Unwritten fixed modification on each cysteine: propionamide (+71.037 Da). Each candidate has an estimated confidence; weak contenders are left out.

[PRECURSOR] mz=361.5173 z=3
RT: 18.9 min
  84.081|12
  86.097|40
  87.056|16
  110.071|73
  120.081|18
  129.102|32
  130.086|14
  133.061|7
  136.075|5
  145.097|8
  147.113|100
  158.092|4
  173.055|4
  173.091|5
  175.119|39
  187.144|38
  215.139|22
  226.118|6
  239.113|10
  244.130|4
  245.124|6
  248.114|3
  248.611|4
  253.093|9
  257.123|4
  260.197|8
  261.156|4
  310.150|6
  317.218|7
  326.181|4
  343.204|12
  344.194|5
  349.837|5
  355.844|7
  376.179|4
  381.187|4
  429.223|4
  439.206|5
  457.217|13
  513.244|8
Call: HTAFIHDKN
Estimated confidence: 0.99
Not ruled out: n/a
Formula: C48H71N15O14
Calculated monoisotopic mass: 1081.5305 Da
Precursor mass error: -0.4 ppm
Bonds covered: 7 of 8
Observed mass: 1081.530 Da
Order not shown by the fragments: H1-T2
Ions assigned: imm. K-NH3 (84.081) | imm. L/I (86.097) | imm. N (87.056) | imm. H (110.071) | imm. F (120.081) | y1 (133.061) | b2 (239.113) | y2-NH3 (244.130) | y4-NH3^2+ (248.611) | y4^2+ (257.123) | y2 (261.156) | b3 (310.150) | precursor-NH3^3+ (355.844) | y3 (376.179) | internal-HDK (381.187) | a4 (429.223) | b4-H2O (439.206) | b4 (457.217) | y4 (513.244)

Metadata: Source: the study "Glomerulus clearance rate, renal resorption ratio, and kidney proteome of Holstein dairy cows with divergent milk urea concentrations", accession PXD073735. Sample species: Bos taurus. Sample details: strain: German Holstein; material: kidney cortex and medulla; medium: total mixed ration, 15% crude protein. Proteolytic enzyme: trypsin. Analysis was carried out on Q Exactive HF.